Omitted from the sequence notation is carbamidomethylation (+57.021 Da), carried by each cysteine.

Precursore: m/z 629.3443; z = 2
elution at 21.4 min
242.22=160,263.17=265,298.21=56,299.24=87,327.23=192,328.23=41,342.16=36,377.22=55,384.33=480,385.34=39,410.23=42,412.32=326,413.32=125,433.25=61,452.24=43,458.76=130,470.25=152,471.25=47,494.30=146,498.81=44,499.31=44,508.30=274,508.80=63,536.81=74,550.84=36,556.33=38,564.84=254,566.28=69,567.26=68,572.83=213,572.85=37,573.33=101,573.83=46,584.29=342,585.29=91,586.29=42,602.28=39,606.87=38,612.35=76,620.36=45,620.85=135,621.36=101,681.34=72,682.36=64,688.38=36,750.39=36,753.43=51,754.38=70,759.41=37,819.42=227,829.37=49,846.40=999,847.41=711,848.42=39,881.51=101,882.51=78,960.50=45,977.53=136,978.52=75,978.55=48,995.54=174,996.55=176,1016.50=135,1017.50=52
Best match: LKGIPEDKNPF
Est. probability: 99%
Also possible: none found
Calculated monoisotopic mass: 1256.6765 Da; Bonds covered: 7 of 10; Source protein: Guanine nucleotide-binding protein G(I)/G(S)/G(O) subunit gamma-T2 (GNGT2, O14610); Protein positions: 50-60; Taxon: Homo sapiens; Order not fixed by the main ion series: P5-D7, P10-F11
What each peak is:
b2+ 242.22
y2+ 263.17
b3+ 299.24
y3+ 377.22
a4+ 384.33
b4+ 412.32
b4+ M+1 413.32
y9++ 508.80
y10++ 572.83
y5-H2O+ 602.28
b6-NH3+ 621.36
b7+ 753.43
y7-NH3+ 829.37
y7+ 846.40
b8+ 881.51
b9-H2O+ 977.53
b9+ 995.54
y9+ 1016.50
y9+ M+1 1017.50

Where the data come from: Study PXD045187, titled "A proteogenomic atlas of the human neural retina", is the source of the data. Source species: Homo sapiens. enzyme=chymotrypsin. Data acquired on timsTOF Pro 2. Fragment m/z values are accurate only to about 0.5.